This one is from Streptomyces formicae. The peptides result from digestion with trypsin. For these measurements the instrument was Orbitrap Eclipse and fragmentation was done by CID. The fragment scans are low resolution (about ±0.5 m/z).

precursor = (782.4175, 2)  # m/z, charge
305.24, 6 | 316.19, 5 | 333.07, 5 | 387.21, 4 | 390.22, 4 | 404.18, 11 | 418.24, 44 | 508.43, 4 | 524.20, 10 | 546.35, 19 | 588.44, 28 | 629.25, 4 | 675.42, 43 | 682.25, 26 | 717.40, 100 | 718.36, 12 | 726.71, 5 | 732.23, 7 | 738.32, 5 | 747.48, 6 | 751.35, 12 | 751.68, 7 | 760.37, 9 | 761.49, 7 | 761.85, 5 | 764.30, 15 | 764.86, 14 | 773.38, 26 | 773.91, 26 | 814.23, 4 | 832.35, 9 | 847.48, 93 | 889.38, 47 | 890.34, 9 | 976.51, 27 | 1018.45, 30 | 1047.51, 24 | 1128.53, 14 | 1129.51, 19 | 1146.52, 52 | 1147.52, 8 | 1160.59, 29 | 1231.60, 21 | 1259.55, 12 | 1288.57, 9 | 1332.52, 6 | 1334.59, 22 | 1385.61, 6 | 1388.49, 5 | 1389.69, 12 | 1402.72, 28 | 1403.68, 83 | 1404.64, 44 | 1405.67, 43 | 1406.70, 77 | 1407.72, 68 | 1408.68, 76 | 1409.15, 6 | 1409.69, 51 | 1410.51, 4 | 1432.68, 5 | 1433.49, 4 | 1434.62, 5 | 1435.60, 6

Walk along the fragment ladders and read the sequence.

Precursor (2+) at m/z 782.4175: neutral mass 1562.820 Da.

y ladder (C-terminus first), start = water + proton (19.018):
y? 333.07: +314.05 = perhaps Q + W (order unknown)
y? 404.18: +71.11 = A
y? 588.44: +184.26 = perhaps A + L/I, or P + S (order unknown)
y? 717.40: +128.96 = E
y? 832.35: +114.95 = D
y? 889.38: +57.03 = G
y? 1018.45: +129.07 = E
y? 1146.52: +128.07 = Q
Gap from the last y ion to MH+: 417.31 = L/I with the terminal +304.21

Take a proton (1.007) as the start and read the b series from the N-terminus:
b1 418.24: +417.23 = L/I with the terminal +304.21
b2 546.35: +128.11 = Q
b3 675.42: +129.07 = E
b5 847.48: +172.06 = perhaps A + T, or D + G (order unknown)
b6 976.51: +129.03 = E
b7 1047.51: +71.00 = A
b8 1160.59: +113.08 = L/I
b9 1231.60: +71.01 = A
b10 1288.57: +56.97 = G
b11 1389.69: +101.12 = T
From the final b ion to the whole peptide (MH+ minus water): 156.13 = R

Result: (tmtpro)-LQEGDEALAGTR, 1562.822 Da (calculated). These steps cannot tell L from I.

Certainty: 99%
Labelled peaks: {"y(7)": 717.40, "b(5)": 847.48, "y(11)": 1146.52, "y(9)": 889.38, "b(1)": 418.24, "b(3)": 675.42, "y(10)": 1018.45, "b(8)": 1160.59, "y(6)": 588.44, "b(6)": 976.51, "precursor-H2O++": 773.38, "b(7)": 1047.51, "b(9)": 1231.60, "y(11)-NH3": 1129.51, "b(2)": 546.35, "y(11)-H2O": 1128.53, "y(7) isotope": 718.36, "b(11)": 1389.69, "y(4)": 404.18, "b(10)": 1288.57, "y(8)": 832.35, "y(9) isotope": 890.34, "y(11) isotope": 1147.52, "y(3)-NH3": 316.19, "y(3)": 333.07, "y(4)-NH3": 387.21, "a(1)": 390.22}